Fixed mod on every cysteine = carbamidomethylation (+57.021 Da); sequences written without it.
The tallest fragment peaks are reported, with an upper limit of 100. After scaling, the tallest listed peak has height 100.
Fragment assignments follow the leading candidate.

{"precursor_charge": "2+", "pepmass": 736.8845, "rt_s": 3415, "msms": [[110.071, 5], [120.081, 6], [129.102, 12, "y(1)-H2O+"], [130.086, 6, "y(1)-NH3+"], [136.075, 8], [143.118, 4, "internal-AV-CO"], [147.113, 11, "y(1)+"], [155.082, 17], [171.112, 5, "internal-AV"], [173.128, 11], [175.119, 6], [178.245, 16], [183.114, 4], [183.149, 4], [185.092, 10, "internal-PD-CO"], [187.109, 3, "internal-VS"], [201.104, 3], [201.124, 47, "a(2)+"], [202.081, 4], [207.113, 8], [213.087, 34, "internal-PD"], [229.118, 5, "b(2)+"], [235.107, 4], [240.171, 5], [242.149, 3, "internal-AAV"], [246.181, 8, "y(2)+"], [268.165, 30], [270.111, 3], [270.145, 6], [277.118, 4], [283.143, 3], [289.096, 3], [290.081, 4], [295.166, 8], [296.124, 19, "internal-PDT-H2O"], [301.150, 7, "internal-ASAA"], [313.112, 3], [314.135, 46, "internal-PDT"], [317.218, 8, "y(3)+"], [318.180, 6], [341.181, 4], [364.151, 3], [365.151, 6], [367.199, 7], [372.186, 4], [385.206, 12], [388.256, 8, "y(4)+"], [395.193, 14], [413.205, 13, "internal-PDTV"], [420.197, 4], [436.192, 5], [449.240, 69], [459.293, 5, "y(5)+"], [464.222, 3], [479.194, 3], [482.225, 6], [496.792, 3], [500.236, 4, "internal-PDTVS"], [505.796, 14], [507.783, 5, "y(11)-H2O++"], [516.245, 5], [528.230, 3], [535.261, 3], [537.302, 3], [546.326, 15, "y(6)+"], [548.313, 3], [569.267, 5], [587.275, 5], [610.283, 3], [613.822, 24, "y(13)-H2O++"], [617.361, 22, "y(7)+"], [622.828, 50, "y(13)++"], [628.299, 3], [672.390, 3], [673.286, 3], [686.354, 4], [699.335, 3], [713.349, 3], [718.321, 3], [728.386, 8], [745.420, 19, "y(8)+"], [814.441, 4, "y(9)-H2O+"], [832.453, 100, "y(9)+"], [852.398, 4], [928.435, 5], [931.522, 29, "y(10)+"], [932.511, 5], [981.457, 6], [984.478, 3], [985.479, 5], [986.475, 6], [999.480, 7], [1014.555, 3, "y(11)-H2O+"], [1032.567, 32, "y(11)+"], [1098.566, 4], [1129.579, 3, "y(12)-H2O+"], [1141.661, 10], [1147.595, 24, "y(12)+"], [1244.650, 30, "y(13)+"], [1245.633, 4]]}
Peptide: DIPDTVSQASAAAVK
Confidence: firm, 99%
Formula: C62H105N17O24
Calculated mass: 1471.7518 Da
Backbone bonds with an ion: 13 of 14
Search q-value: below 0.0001
Observed mass: 1471.754 Da
Residues whose order the peaks leave open: D1-I2

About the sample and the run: Sample organism: Moorella thermoacetica ATCC 39073. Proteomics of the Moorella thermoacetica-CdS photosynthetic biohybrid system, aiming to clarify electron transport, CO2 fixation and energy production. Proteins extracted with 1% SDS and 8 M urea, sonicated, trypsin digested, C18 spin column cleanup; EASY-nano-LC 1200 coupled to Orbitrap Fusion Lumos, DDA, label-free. The sample: strain: ATCC 39073. The peptides result from digestion with trypsin. Mass spectrometer Orbitrap Fusion Lumos, fragmentation HCD.